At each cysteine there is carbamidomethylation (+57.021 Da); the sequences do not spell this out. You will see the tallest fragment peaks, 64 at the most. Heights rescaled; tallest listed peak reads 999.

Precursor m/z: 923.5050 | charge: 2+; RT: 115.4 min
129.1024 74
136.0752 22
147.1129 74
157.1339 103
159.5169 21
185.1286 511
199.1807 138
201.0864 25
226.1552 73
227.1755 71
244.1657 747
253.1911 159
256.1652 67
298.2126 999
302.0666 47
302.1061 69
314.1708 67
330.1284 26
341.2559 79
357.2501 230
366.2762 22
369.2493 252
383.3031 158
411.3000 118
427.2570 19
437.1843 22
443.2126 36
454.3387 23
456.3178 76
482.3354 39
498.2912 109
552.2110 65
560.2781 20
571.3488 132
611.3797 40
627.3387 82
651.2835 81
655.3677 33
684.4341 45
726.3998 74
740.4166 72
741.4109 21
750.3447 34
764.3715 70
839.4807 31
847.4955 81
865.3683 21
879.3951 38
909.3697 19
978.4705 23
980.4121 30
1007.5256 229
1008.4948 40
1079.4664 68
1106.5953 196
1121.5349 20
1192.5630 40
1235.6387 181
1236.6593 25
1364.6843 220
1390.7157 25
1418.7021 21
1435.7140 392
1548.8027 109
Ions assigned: 147.11 is y1 +K | 244.17 is y2 +P | 357.25 is y3 +I | 456.32 is y4 +V | 571.35 is y5 +D | 684.43 is y6 +L | 847.50 is y7 +Y | 1007.53 is y8 +C | 1106.60 is y9 +V | 1235.64 is y10 +E | 1364.68 is y11 +E | 1435.71 is y12 +A | 1548.80 is y13 +I | 185.13 is b2 +LA | 298.21 is b3 +L | 411.30 is b4 +I | 482.34 is b5 +A | 611.38 is b6 +E | 740.42 is b7 +E | 839.48 is b8 +V | 1390.72 is b12 | 129.10 is y1-H2O | 226.16 is y2-H2O | 1418.70 is y12-NH3 | 157.13 is a2 | 383.30 is a4 | 454.34 is a5 | 199.18 is int(LI-CO) | 201.09 is int(AE) | 227.18 is int(LI) | 314.17 is int(IAE) | 330.13 is int(AEE) | 369.25 is int(ALIA) | 427.26 is int(LIAE) | 437.18 is int(CYL) | 443.21 is int(IAEE) | 552.21 is int(EVCY) | 136.08 is imm(Y)
Likeliest peptide: LALIAEEVCYLDVIPK (confident, 99%)
Mods: only the fixed ones
Calculated mass: 1844.9958 Da
Precursor error: -0.2 ppm
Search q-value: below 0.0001
Measured neutral mass: 1844.995 Da
Residues the ladder does not order: L1-A2

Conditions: Sample: Arabidopsis thaliana. Sample details: strain: Columbia-0; genotype: wild type. Proteins were proteolysed with trypsin. Acquisition details: instrument Q Exactive HF, fragmentation HCD.